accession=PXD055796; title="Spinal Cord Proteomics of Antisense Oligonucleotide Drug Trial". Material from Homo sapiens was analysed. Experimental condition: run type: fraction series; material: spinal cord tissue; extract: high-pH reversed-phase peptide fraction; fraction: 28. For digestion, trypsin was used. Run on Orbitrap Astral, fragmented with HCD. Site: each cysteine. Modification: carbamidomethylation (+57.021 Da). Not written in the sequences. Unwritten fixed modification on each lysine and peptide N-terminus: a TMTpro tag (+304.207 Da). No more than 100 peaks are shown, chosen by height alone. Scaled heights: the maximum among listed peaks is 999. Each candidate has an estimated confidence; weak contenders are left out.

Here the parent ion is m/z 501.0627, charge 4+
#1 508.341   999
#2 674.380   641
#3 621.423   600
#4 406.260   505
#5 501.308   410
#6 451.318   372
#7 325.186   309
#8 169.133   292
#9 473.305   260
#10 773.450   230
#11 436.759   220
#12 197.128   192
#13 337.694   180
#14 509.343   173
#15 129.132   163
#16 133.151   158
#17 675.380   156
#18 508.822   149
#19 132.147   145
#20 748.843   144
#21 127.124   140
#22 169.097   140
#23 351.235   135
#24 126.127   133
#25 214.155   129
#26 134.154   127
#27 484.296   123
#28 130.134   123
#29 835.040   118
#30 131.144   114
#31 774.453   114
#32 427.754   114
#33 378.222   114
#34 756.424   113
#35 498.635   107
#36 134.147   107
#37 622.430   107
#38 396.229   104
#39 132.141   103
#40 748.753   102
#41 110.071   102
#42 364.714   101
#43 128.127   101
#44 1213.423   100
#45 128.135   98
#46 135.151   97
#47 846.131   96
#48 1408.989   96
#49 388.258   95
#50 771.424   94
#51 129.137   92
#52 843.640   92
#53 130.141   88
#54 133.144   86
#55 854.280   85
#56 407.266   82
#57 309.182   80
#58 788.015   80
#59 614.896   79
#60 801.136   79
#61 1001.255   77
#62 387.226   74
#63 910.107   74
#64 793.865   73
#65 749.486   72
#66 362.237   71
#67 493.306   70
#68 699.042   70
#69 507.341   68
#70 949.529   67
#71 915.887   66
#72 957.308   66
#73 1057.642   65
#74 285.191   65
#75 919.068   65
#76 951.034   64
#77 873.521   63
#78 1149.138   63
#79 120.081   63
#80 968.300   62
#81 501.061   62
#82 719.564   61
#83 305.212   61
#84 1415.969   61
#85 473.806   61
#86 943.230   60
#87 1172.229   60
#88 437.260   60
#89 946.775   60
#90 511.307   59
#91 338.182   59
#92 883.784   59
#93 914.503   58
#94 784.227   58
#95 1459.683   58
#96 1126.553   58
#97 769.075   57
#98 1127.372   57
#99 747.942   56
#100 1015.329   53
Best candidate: TPNGVVLAPVQLGK
How sure: 0.99
Mods: only the fixed ones; Molecular formula: C79[13C]14H159N19[15N]4O24; Mass error: -3.1 ppm; Matched intensity: 54%; Protein match: Cytoplasmic dynein 1 heavy chain 1 (DYNC1H1, Q14204); Residues: 2644-2657; Species: Homo sapiens; Measured neutral mass: 2000.222 Da
Ion assignments: 508.341: y2, 674.380: b4, 621.423: y3, 406.260: b1, 451.318: y1, 325.186: internal PVQ, 473.305: y6++, 773.450: b5, 509.343: y2 M+1, 129.132: reporter ion, 133.151: reporter ion, 675.380: b4 M+1, 508.822: y7++, 132.147: reporter ion, 127.124: reporter ion, 126.127: reporter ion, 134.154: reporter ion, 130.134: reporter ion, 131.144: reporter ion, 774.453: b5 M+1, 756.424: b5-NH3, 134.147: reporter ion, 622.430: y3 M+1, 132.141: reporter ion, 128.127: reporter ion, 128.135: reporter ion, 135.151: reporter ion, 129.137: reporter ion, 130.141: reporter ion, 133.144: reporter ion, 407.266: b1 M+1, 614.896: y9++, 749.486: y4, 501.061: precursor++++, 305.212: intact tag, 473.806: y6++ M+1